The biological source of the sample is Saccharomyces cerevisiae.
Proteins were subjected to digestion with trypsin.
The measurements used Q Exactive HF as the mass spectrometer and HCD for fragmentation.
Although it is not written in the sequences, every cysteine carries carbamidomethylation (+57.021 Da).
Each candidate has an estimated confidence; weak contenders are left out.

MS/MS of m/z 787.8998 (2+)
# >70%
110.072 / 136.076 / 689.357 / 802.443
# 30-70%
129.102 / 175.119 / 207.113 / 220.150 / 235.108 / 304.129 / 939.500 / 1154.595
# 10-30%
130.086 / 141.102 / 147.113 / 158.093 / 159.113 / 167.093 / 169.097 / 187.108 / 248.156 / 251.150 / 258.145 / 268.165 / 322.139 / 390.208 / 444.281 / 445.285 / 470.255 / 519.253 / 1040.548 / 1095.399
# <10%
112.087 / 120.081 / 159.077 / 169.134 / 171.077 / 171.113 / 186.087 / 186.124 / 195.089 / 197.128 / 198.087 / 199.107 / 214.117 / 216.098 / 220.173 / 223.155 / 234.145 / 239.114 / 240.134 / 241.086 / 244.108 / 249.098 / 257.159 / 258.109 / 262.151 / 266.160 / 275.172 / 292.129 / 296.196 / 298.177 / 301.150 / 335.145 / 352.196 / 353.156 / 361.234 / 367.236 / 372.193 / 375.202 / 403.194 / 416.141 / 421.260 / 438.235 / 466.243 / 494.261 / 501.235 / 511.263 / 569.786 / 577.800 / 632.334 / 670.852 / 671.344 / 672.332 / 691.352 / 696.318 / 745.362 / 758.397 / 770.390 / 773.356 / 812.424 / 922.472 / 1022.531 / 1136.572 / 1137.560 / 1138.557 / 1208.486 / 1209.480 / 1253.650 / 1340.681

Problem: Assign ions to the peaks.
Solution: 175.119 -> y(1) +R, 262.151 -> y(2) +S, 390.208 -> y(3) +Q, 519.253 -> y(4) +E, 632.334 -> y(5) +I, 689.357 -> y(6) +G, 802.443 -> y(7) +L, 939.500 -> y(8) +H, 470.255 -> y(8)^2, 1040.548 -> y(9) +T, 1154.595 -> y(10) +N, 577.800 -> y(10)^2, 1253.650 -> y(11) +V, 1340.681 -> y(12) +S, 670.852 -> y(12)^2, 235.108 -> b(2) +YA, 322.139 -> b(3) +S, 773.356 -> b(7), 158.093 -> y(1)-17, 501.235 -> y(4)-18, 671.344 -> y(6)-18, 672.332 -> y(6)-17, 922.472 -> y(8)-17, 1022.531 -> y(9)-18, 1136.572 -> y(10)-18, 1137.560 -> y(10)-17, 304.129 -> b(3)-18, 403.194 -> b(4)-18, 207.113 -> a(2), 745.362 -> a(7), 159.077 -> int. AS, 159.113 -> int. SV-28, 169.097 -> int. SV-18, 171.113 -> int. LG, 186.124 -> int. VN-28, 187.108 -> int. SV, 198.087 -> int. NT-18, 214.117 -> int. VN, 216.098 -> int. NT, 223.155 -> int. HL-28, 239.114 -> int. TH, 240.134 -> int. ASV-18, 251.150 -> int. HL, 258.109 -> int. EQ, 258.145 -> int. ASV, 301.150 -> int. SVN, 335.145 -> int. NTH-18, 352.196 -> int. THL, 353.156 -> int. NTH, 466.243 -> int. NTHL, 110.072 -> imm(H), 112.087 -> imm(R-17), 136.076 -> imm(Y), 1138.557 -> y(10)-17+i

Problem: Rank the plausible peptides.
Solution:
- YASVNTHLGIEQSR | 0.99

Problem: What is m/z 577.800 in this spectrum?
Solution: The ion y(10)^2 gives the peak at m/z 577.800; it corresponds to the last 10 residues (NTHLGIEQSR), charge 2+.

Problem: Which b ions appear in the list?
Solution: b2, b3 and b7.